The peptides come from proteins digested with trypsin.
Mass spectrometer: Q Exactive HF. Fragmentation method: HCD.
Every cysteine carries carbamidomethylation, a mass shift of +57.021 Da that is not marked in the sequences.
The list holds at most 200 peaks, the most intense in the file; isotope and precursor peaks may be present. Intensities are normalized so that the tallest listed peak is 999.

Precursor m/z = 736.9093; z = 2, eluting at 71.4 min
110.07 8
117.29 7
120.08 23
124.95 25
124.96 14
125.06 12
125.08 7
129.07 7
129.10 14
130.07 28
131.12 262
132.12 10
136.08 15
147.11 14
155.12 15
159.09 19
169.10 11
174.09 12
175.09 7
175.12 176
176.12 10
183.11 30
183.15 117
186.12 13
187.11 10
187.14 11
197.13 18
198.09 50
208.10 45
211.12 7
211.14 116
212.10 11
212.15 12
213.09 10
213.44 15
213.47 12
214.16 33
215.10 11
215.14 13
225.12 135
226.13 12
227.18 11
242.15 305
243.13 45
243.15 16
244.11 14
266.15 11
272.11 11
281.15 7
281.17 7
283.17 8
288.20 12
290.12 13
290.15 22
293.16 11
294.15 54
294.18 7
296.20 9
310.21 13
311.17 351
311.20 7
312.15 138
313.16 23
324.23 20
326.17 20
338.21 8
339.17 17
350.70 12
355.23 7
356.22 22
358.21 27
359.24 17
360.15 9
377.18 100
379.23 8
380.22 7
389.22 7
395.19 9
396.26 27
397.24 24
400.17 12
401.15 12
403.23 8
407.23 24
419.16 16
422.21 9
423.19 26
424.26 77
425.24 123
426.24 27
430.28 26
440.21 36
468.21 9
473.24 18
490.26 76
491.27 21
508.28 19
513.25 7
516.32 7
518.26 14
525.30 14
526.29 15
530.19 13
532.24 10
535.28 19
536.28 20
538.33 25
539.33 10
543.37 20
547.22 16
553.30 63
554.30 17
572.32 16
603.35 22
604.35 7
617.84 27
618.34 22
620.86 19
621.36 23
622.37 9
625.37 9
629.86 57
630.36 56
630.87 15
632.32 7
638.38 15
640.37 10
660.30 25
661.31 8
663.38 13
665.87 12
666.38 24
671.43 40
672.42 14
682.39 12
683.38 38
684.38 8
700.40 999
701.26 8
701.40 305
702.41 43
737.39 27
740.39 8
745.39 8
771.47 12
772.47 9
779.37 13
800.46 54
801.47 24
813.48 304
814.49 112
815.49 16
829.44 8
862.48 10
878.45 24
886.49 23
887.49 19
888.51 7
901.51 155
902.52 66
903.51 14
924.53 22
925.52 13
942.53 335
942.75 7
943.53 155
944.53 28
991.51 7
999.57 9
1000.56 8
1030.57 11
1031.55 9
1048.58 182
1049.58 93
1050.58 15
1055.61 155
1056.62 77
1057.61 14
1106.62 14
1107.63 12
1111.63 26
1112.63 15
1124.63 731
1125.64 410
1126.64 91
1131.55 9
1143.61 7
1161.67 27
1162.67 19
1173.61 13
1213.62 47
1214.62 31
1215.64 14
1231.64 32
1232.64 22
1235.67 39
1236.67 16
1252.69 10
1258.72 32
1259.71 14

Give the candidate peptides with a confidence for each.
VDPLFTEQLAAIR (near certain)

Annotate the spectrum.
y9 at 1048.58 | y1 at 175.12 | y8 at 901.51 | b3 at 312.15 | b4 at 425.24 | y9 isotope at 1049.58 | y8 isotope at 902.52 | y11^2 at 629.86 | y11^2 isotope at 630.36 | y7 at 800.46 | b3-18 at 294.15 | y6 at 671.43 | y11 at 1258.72 | y10 at 1161.67 | b4 isotope at 426.24 | y4 at 430.28 | a4 at 397.24 | y7 isotope at 801.47 | b4-18 at 407.23 | imm(F) at 120.08 | y11-18^2 isotope at 621.36 | b3 isotope at 313.16 | y5 at 543.37 | y10 isotope at 1162.67 | y11-18^2 at 620.86 | y3 at 359.24 | b5 at 572.32 | y11^2 2nd isotope at 630.87 | y9 2nd isotope at 1050.58 | y11 isotope at 1259.71 | y2 at 288.20 | y9-18 at 1030.57 | b2 at 215.10 | a2 at 187.11 | y1 isotope at 176.12 | y9-17 at 1031.55

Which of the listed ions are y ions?
y1, y2, y3, y4, y5, y6, y7, y8, y9, y10 and y11.

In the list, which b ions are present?
b2, b3, b4 and b5.

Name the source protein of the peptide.
Stalled ribosome sensor GCN1 (gcn1, A0AC58G8S1), residues 2377 to 2389.

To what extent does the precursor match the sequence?
Calculated m/z 736.9090 implies an error of +0.4 ppm.